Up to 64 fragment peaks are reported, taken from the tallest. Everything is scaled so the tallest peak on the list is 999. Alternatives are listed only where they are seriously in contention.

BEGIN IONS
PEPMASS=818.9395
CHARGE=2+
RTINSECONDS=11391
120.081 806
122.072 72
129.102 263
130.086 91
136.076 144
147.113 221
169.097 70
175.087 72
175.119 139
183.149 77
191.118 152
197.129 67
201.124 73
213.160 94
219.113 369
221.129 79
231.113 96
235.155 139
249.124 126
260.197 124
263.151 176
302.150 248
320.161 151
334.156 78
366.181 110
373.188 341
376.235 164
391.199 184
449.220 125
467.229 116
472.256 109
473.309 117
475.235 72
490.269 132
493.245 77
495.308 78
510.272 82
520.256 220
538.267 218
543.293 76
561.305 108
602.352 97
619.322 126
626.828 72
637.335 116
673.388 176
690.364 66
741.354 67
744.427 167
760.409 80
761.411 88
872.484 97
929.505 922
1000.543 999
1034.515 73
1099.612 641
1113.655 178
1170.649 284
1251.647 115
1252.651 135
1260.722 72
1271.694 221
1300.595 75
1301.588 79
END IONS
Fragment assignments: y1 at 147.113 | y2 at 260.197 | y4 at 473.309 | y5 at 602.352 | y6 at 673.388 | y7 at 744.427 | y8 at 872.484 | y9 at 929.505 | y10 at 1000.543 | y11 at 1099.612 | y12 at 1170.649 | y13 at 1271.694 | b2 at 219.113 | b3 at 366.181 | b4 at 467.229 | b5 at 538.267 | b6 at 637.335 | y1-H2O at 129.102 | y1-NH3 at 130.086 | b4-H2O at 449.220 | b5-H2O at 520.256 | b6-H2O at 619.322 | b7-H2O at 690.364 | a2 at 191.118 | a5 at 510.272 | int. VL at 213.160 | int. FT-CO at 221.129 | int. FT-H2O at 231.113 | int. FT at 249.124 | int. AFT-H2O at 302.150 | int. AFT at 320.161 | int. AFTA at 391.199 | imm(F) at 120.081
Leading candidate: FAFTAVAGQAAENVLK
Probability: 99%
Chemical formula: C75H117N19O22
Protein match: Alanine--tRNA ligase, mitochondrial (AlaRS-m, Q9VRJ1)
Stretches of unproven order: F1-A2, N13-V14

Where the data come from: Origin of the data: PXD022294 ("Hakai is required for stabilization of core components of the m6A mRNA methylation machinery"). The sample under study is from Drosophila melanogaster. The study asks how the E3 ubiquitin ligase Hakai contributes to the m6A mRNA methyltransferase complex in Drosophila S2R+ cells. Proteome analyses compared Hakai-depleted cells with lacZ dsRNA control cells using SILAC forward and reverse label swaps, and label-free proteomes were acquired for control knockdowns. Cleaved with trypsin. Fragment spectra were generated by HCD and measured on Q Exactive Plus.